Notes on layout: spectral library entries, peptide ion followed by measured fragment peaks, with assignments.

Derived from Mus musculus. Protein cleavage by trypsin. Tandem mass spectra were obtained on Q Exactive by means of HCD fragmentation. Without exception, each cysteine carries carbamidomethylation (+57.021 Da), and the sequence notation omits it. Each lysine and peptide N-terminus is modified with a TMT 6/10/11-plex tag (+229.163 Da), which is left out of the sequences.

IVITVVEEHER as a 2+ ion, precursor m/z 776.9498
<peaks>
110.072  25 [immonium H]
173.150  4
175.119  24 [y(1)]
176.160  4
186.153  6
188.160  7
221.104  4
230.171  100 [intact tag]
249.099  6 [internal EH-H2O]
267.109  7 [internal EH]
301.244  8
315.260  19 [a(1)]
329.239  6
343.255  29 [b(1)]
376.276  10
414.329  4 [a(2)]
441.222  12 [y(3)]
442.323  21 [b(2)]
457.298  4
473.329  4
527.837  8
555.408  8 [b(3)]
570.264  6 [y(4)]
638.443  4 [b(4)-H2O]
656.454  8 [b(4)]
673.401  7
705.410  5
755.521  6 [b(5)]
757.106  5
802.445  4
854.593  5 [b(6)]
939.506  4
983.635  4 [b(7)]
998.492  6 [y(8)]
1111.580  6 [y(9)]
1210.648  8 [y(10)]
1211.648  9 [y(10) isotope]
1395.764  5
1396.768  6
1397.775  6
</peaks>
Conf.: almost certain

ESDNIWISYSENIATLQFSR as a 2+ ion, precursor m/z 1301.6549
<peaks>
120.081  5 [immonium F]
136.076  5 [immonium Y]
158.093  5 [y(1)-NH3]
159.092  7 [immonium W]
175.119  13 [y(1)]
186.153  5
188.160  5
200.139  4
230.170  46 [intact tag]
331.218  24 [a(1)]
359.213  32 [b(1)]
409.219  5 [y(3)]
418.251  7 [a(2)]
446.245  14 [b(2)]
463.271  5
489.287  9
537.279  6 [y(4)]
543.263  6 [b(3)-H2O]
561.272  100 [b(3)]
630.291  4
647.319  8 [a(4)]
650.362  5 [y(5)]
658.286  7 [b(4)-NH3]
675.315  85 [b(4)]
751.410  5 [y(6)]
760.404  34 [a(5)]
788.399  46 [b(5)]
822.446  7 [y(7)]
946.484  10 [a(6)]
974.478  28 [b(6)]
1049.574  7 [y(9)]
1087.563  11 [b(7)]
1265.652  5 [y(11)]
1266.655  5 [y(11) isotope]
1428.710  4 [y(12)]
1515.745  12 [y(13)]
1516.747  14 [y(13) isotope]
1629.834  5
1814.909  4 [y(15)]
1815.918  7 [y(15) isotope]
</peaks>
Conf.: almost certain

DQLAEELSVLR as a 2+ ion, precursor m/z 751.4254
<peaks>
102.055  12 [immonium E]
112.087  8 [immonium R-NH3]
116.071  12
156.113  20
158.093  16 [y(1)-NH3]
175.119  100 [y(1)]
188.160  10
201.087  9 [internal AE]
230.170  47 [intact tag]
259.092  10 [internal EE]
271.176  25 [y(2)-NH3]
273.212  23
288.203  10 [y(2)]
345.197  94 [b(1)]
362.224  11
445.261  22 [a(2)]
458.235  10
473.256  63 [b(2)]
474.303  10 [y(4)]
558.345  20 [a(3)]
586.339  49 [b(3)]
587.388  40 [y(5)]
657.377  46 [b(4)]
716.430  27 [y(6)]
742.918  8 [p-NH3++]
786.419  51 [b(5)]
845.472  9 [y(7)]
915.462  67 [b(6)]
916.509  15 [y(8)]
1028.545  17 [b(7)]
1029.579  11
1097.568  27 [b(8)-H2O]
1115.579  16 [b(8)]
1139.641  10 [y(10)-H2O]
1140.630  14 [y(10)-NH3]
1157.653  24 [y(10)]
1196.643  8 [b(9)-H2O]
1343.718  11
1344.718  41
1346.723  37
</peaks>
Conf.: almost certain